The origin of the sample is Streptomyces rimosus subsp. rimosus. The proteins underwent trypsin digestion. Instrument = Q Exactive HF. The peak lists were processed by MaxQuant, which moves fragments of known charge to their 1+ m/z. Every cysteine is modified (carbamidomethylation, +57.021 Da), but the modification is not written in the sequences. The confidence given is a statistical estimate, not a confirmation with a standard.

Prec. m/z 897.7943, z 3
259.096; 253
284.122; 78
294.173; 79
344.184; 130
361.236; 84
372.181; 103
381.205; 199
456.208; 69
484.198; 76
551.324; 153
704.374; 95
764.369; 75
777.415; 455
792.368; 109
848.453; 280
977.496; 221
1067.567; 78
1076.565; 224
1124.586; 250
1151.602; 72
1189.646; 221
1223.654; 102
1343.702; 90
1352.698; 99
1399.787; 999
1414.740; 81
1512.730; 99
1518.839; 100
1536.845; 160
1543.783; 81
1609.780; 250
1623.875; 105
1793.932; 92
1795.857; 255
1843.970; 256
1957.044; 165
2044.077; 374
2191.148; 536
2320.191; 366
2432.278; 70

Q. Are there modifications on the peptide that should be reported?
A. No, none.

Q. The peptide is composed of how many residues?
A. A total of 25 residues.

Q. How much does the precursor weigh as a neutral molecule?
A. It comes to 2690.361 Da, via (m/z − 1.00728) × 3.

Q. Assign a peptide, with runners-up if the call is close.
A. {"GSNLEFSLGYSHPILVEAPEGISFK": 0.99}

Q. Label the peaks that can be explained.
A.
1399.79	y13
2191.15	y20
777.42	y7
2044.08	y19
2320.19	y21
848.45	y8
1843.97	y17
1076.57	y10
1189.65	y11
977.50	y9
1957.04	y18
1536.85	y14
551.32	y5
1623.88	y15
1518.84	y14-H2O
284.12	int PEG
1151.60	y21-H2O 2+

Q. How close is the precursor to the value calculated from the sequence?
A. Since the calculated m/z is 897.7937, the error works out to +0.7 ppm.

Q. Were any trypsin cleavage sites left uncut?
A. No.

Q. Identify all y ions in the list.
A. y5, y7, y8, y9, y10, y11, y13, y14, y15, y17, y18, y19, y20 and y21.

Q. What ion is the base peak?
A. Identity of m/z 1399.787: y13 - the last 13 residues (PILVEAPEGISFK), charge 1+.